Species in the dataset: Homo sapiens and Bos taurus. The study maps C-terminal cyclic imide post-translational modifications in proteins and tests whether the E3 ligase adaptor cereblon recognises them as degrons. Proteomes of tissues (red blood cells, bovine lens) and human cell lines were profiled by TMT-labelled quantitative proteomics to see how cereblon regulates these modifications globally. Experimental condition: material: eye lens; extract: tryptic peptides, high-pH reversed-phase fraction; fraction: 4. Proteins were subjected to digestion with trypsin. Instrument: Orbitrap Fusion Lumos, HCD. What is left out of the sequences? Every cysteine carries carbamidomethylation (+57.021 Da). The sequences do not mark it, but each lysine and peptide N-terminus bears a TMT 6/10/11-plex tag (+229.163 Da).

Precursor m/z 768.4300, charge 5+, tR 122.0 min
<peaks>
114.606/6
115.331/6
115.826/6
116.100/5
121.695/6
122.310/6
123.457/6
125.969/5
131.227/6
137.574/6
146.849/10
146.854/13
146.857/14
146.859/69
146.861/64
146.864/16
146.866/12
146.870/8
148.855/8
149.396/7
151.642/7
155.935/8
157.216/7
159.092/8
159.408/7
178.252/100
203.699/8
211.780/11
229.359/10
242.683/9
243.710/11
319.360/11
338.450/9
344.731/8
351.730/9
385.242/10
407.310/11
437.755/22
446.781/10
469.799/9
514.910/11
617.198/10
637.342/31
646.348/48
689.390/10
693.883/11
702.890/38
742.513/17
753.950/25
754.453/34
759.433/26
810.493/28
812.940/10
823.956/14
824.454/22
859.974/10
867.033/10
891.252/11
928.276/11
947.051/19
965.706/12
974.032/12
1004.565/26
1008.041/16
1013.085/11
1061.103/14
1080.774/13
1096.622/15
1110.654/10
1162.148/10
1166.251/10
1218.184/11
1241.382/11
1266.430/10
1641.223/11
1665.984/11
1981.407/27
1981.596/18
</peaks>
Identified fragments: 742.51 = y4, 753.95 = y11++, 810.49 = y12++ +L, 867.03 = y13++ +I, 947.05 = y14++ +C, 1004.57 = y15++ +D, 1061.10 = y16++ +L, 1096.62 = y17++ +A, 351.73 = b2++ +KD, 437.76 = b4++ +GN[Deamidated], 646.35 = b9++, 702.89 = b10++ +L, 759.43 = b11++ +L, 823.96 = b12++ +E, 637.34 = b9-H2O++, 693.88 = b10-H2O++, 754.45 = y11++ isotope, 824.45 = b12++ isotope
What it could be:
  KDGN[Deamidated]ASGTTLLEALDCILPPTRPTDKPLR	possible, 40%
Neutral mass: 3837.114 Da